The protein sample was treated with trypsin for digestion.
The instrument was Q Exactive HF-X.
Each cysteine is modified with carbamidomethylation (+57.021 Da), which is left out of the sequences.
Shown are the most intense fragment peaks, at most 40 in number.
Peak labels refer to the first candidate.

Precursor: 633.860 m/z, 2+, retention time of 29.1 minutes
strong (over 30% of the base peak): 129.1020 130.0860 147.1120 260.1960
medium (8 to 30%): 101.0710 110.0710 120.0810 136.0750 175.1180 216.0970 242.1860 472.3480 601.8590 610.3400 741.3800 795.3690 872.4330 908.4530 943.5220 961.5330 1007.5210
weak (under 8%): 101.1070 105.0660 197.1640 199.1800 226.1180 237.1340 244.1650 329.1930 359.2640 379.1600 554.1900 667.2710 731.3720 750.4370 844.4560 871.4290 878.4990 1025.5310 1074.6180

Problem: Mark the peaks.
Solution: y(1)-H2O 129.1020, y(1) 147.1120, y(2) 260.1960, y(1)-NH3 130.0860, b(7) 908.4530, b(6) 795.3690, b(8) 1007.5210, imm. Y 136.0750, prec-CH4SO^2+ 601.8590, y(8)-CH4SO 961.5330, b(8)-CH4SO 943.5220, y(4) 472.3480, b(2) 242.1860, imm. Q 101.0710, y(8) 1025.5310, b(7)-CH4SO 844.4560, y(3) 359.2640, y(9)-CH4SO 1074.6180, b(6)-CH4SO 731.3720, y(6) 750.4370, y(7) 878.4990, int(M[+15.9949]QYD) 554.1900, a(1) 101.1070

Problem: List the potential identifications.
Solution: KLM[+15.9949]QYDIVIK
Reliability: 99%

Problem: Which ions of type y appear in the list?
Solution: y1, y2, y3, y4, y6, y7 and y8.

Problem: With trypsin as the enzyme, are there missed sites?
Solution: 1, located after K1.

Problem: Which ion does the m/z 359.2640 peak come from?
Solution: It is y(3) at m/z 359.2640: the last 3 residues (VIK), charge 1+.